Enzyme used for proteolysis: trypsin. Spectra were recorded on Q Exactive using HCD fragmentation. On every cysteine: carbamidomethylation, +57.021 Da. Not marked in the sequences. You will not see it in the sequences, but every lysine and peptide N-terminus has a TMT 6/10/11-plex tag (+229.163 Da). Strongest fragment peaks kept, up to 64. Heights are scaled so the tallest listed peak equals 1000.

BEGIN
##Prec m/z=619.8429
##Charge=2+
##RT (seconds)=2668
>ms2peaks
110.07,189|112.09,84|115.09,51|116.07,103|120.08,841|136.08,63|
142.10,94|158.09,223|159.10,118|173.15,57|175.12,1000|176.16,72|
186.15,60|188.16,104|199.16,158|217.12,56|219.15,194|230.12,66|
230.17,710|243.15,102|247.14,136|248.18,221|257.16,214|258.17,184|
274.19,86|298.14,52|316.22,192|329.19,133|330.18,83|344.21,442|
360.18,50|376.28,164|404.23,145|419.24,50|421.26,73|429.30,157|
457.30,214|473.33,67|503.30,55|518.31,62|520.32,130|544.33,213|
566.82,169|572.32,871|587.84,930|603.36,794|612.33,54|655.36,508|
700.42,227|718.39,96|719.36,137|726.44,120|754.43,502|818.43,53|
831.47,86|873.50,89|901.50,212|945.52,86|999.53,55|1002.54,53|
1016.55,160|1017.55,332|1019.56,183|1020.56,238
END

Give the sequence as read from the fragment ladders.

Precursor: m/z 619.8429; charge: 2+; neutral mass: 1237.671 Da.

y series, C-terminal end first, starting from the mass of water plus a proton (19.018):
y1 175.12: +156.10 = R
y2 274.19: +99.07 = V
y3 421.26: +147.07 = F
y4 520.32: +99.06 = V
Gap from the last y ion to MH+: 718.36 = residues left unassigned

b series, read from the N-terminus, beginning at a proton (1.007):
b1 344.21: +343.20 = N with the terminal +229.16
b2 457.30: +113.09 = L/I
b3 572.32: +115.02 = D
b4 719.36: +147.04 = M(+15.99)
b5 818.43: +99.07 = V
Remaining mass between the last b ion and MH+ - H2O: 402.24 = residues left unassigned

The peptide assignment is NLDM[+15.9949]VFVR, for which the calculated mass is 1237.669 Da. Telling L from I takes more than these masses.

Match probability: 99%
Assignments: 112.09 imm R-NH3, 120.08 imm F, 158.09 y1-NH3, 175.12 y1, 230.17 cleaved tag, 257.16 y2-NH3, 274.19 y2, 316.22 a1, 344.21 b1, 404.23 y3-NH3, 421.26 y3, 429.30 a2, 457.30 b2, 503.30 y4-NH3, 520.32 y4, 544.33 a3, 572.32 b3, 587.84 p-CH4SO++, 603.36 y5-CH4SO, 655.36 b4-CH4SO, 718.39 y6-CH4SO, 719.36 b4, 754.43 b5-CH4SO, 818.43 b5, 831.47 y7-CH4SO, 901.50 b6-CH4SO